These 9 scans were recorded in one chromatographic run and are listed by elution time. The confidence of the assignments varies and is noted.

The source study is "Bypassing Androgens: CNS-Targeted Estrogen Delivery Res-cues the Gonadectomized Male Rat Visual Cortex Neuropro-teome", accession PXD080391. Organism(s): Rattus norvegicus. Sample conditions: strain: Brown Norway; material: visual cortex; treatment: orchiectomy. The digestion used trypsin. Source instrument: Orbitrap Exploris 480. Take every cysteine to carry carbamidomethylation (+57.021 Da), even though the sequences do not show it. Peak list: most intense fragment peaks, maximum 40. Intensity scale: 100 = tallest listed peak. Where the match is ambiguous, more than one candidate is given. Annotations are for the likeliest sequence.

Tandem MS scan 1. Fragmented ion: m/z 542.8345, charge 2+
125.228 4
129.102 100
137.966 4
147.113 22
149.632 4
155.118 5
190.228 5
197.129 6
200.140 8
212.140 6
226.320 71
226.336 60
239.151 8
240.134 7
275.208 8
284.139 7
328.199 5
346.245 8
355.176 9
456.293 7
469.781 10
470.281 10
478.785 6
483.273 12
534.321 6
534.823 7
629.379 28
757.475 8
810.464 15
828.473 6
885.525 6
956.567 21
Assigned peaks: {"147.11": "y(1) +K", "275.21": "y(2) +K", "346.25": "y(3) +A", "629.38": "y(5) +PW", "757.48": "y(6) +K", "885.53": "y(7) +Q", "956.57": "y(8) +A", "478.79": "y(8)++", "200.14": "b(2) +KA", "328.20": "b(3) +Q", "456.29": "b(4) +K", "810.46": "b(7) +PWA", "469.78": "b(8)++ +K", "129.10": "y(1)-H2O", "470.28": "y(8)-NH3++", "534.32": "precursor-NH3++", "355.18": "internal-PWA", "483.27": "internal-KPWA", "534.82": "precursor-NH3++ iso1"}
Ranking:
1. KAQKPWAKK | 99%
Backbone bonds with an ion: 7 of 8 | Order not shown by the fragments: P5-W6

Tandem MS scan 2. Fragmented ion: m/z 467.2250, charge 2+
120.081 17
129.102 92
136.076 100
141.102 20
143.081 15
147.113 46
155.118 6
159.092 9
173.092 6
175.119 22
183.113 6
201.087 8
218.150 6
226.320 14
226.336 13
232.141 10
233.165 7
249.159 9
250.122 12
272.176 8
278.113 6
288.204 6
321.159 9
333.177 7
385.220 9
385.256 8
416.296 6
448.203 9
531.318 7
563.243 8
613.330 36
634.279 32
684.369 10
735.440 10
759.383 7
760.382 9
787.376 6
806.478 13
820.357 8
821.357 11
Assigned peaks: {"175.12": "y(1) +R", "232.14": "y(2) +G", "563.24": "y(5) +SED", "634.28": "y(6) +A", "820.36": "y(7) +W", "272.18": "a(2)", "159.09": "imm. W"}
Ranking:
1. IWASEDGR | 98%
Backbone bonds with an ion: 5 of 7 | Order not shown by the fragments: S4-D6

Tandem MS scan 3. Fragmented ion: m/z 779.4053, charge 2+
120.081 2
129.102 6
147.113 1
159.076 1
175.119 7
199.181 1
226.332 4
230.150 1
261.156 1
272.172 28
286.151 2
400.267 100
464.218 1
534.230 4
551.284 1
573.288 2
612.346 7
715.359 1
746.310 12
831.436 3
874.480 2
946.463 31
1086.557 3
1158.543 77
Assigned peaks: {"147.11": "y(1) +K", "400.27": "y(3) +PR", "612.35": "y(5) +PD", "573.29": "y(9)++", "831.44": "b(7)", "946.46": "b(8) +D", "1158.54": "b(10) +PD", "129.10": "y(1)-H2O", "199.18": "a(2)", "534.23": "internal-DFRD", "120.08": "imm. F"}
Ranking:
1. LIADFRDDPDPRK | 90%
Backbone bonds with an ion: 5 of 12 | Order not shown by the fragments: L1-D4, F5-D7, P9-D10, P11-R12

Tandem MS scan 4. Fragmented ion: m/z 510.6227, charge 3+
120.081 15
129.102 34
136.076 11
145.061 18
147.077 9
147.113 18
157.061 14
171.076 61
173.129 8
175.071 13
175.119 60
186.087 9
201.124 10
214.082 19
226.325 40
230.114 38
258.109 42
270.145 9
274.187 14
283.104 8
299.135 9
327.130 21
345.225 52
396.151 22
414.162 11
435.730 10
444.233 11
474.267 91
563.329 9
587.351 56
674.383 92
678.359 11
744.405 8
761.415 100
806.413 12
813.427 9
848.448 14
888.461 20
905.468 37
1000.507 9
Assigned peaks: {"147.11": "y(1) +K", "129.10": "y(1)-H2O"}
Ranking:
1. LNKDNDTLKDLLK | 60%

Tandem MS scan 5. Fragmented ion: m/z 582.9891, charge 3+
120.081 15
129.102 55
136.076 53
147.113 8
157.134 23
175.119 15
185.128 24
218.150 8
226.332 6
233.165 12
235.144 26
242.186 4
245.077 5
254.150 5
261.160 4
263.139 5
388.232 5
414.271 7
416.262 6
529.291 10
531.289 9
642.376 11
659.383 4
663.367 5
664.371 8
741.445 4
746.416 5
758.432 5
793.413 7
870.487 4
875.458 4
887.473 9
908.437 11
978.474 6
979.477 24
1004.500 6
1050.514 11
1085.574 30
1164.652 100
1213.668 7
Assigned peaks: {"147.11": "y(1) +K", "218.15": "y(2) +A", "414.27": "y(4) +PV", "1085.57": "y(10)", "1213.67": "y(11) +K", "263.14": "b(2) +VY", "129.10": "y(1)-H2O", "235.14": "a(2)", "120.08": "imm. F", "136.08": "imm. Y"}
Ranking:
1. VYGTIKPAFNQNPVAK | 90%
Backbone bonds with an ion: 6 of 15 | Order not shown by the fragments: V1-Y2, G3-I5, P7-N12, P13-V14

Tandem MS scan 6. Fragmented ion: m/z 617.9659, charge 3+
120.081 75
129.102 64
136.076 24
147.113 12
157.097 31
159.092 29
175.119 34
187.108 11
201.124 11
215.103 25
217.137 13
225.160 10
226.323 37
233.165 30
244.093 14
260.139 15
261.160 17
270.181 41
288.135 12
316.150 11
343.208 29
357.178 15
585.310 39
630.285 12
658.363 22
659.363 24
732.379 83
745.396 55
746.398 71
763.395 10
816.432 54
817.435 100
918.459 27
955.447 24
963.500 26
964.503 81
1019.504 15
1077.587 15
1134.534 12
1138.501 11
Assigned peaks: {"147.11": "y(1) +K", "763.40": "y(7)", "1138.50": "y(10) +EMD", "357.18": "b(3) +IDQ", "129.10": "y(1)-H2O", "745.40": "y(7)-H2O", "201.12": "a(2)"}
Ranking:
1. IDQLMIEMDGTENKSK | 90%
Backbone bonds with an ion: 4 of 15 | Order not shown by the fragments: I1-Q3, L4-I6, E7-D9, G10-S15
Another precursor seems to contribute: GVLFASGQNLAR [z=2] - b(2) 157.10, y(1) 175.12, b(3) 270.18, y(6) 658.36, y(8) 816.43, y(9) 963.50

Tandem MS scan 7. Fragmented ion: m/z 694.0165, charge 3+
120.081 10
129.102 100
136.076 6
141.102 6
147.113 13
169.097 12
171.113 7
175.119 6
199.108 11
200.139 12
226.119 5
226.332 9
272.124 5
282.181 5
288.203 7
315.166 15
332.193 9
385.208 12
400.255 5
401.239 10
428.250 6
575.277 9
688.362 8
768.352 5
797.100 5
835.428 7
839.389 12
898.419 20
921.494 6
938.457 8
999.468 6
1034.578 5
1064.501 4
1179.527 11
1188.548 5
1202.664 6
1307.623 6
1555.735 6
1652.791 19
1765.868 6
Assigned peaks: {"147.11": "y(1) +K", "332.19": "y(3) +GQ", "575.28": "y(5) +NE", "688.36": "y(6) +L", "835.43": "y(7) +F", "1064.50": "y(9) +ND", "1179.53": "y(10) +D", "1307.62": "y(11) +K", "1555.74": "y(13) +TF", "1652.79": "y(14) +P", "1765.87": "y(15) +L", "200.14": "b(2) +AK", "315.17": "b(3) +D", "428.25": "b(4) +L", "129.10": "y(1)-H2O", "400.26": "a(4)", "120.08": "imm. F"}
Ranking:
1. AKDLPTFKDNDFLNEGQK | 99%
Backbone bonds with an ion: 12 of 17 | Order not shown by the fragments: A1-K2, T6-F7, N10-D11, N14-E15, G16-Q17

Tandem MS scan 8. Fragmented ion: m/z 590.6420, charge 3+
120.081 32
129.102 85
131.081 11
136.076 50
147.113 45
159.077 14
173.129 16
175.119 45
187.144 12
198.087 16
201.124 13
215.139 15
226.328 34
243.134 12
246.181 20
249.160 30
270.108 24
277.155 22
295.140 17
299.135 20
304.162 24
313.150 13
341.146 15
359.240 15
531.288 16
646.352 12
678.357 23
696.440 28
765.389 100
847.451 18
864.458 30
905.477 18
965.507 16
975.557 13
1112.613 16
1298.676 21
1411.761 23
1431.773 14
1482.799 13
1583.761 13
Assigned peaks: {"147.11": "y(1) +K", "246.18": "y(2) +V", "173.13": "y(3)++ +V", "847.45": "y(7)", "975.56": "y(8) +K", "1112.61": "y(9) +H", "1298.68": "y(11) +DA", "1411.76": "y(12) +L", "1482.80": "y(13) +A", "129.10": "y(1)-H2O", "270.11": "b(3)-H2O", "341.15": "b(4)-H2O", "159.08": "a(2)"}
Ranking:
1. EGTALDAHKELEMVVK | 99%
Backbone bonds with an ion: 9 of 15 | Order not shown by the fragments: E1-T3, D6-A7, E10-M13

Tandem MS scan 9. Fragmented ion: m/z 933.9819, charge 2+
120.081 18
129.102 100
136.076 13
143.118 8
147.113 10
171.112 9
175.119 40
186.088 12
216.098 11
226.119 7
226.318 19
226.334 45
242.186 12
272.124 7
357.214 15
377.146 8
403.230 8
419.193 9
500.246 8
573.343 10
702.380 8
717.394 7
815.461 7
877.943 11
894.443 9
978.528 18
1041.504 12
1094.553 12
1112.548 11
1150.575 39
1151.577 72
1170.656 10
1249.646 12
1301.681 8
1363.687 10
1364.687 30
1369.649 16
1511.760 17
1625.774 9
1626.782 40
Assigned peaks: {"175.12": "y(1) +R", "403.23": "y(3) +LD", "702.38": "y(6) +EAV", "815.46": "y(7) +I", "978.53": "y(8) +Y", "1150.58": "y(10) +GD", "1249.65": "y(11) +V", "1363.69": "y(12) +N", "1625.77": "y(14) +DF", "242.19": "b(2) +LK", "357.21": "b(3) +D", "717.39": "b(6) +FNV", "272.12": "internal-VGD", "377.15": "internal-DFN", "120.08": "imm. F", "136.08": "imm. Y"}
Ranking:
1. LKDFNVGDYIEAVLDR | 98%
Backbone bonds with an ion: 10 of 15 | Order not shown by the fragments: L1-K2, G7-D8, E11-V13, L14-D15
Another precursor seems to contribute: NATNVEQAFMTMAAEIK [z=2] - y(1) 147.11, b(2) 186.09, b(5) 500.25, y(8) 894.44, y(10) 1112.55, y(12) 1369.65